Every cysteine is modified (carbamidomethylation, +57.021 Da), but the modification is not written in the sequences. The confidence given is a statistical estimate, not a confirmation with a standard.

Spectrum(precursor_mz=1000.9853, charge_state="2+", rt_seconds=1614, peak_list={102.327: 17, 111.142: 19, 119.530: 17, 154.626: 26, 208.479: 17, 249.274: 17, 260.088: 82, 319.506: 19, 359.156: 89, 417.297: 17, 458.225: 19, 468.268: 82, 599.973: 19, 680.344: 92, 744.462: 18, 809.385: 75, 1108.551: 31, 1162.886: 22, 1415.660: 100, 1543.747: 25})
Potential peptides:
  SGDVVQGSYSLVEPDGHVR, high, 90%
Formula: C85H133N25O31; Intensity explained: 58%; Bonds covered: 6 of 18; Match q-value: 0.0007; Taxon: Periplaneta americana
Explained peaks: 468.268 is y4+, 680.344 is y6+, 809.385 is y7+, 1543.747 is y14+, 260.088 is b3+, 359.156 is b4+, 458.225 is b5+

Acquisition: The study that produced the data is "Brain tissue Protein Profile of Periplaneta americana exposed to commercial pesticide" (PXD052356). Source organism: Periplaneta americana. Conditions of this sample: material: brain tissue; treatment: commercial pesticide (Laxman Rekha). Proteolytic enzyme: trypsin. Fragmentation by HCD; spectra measured on Q Exactive.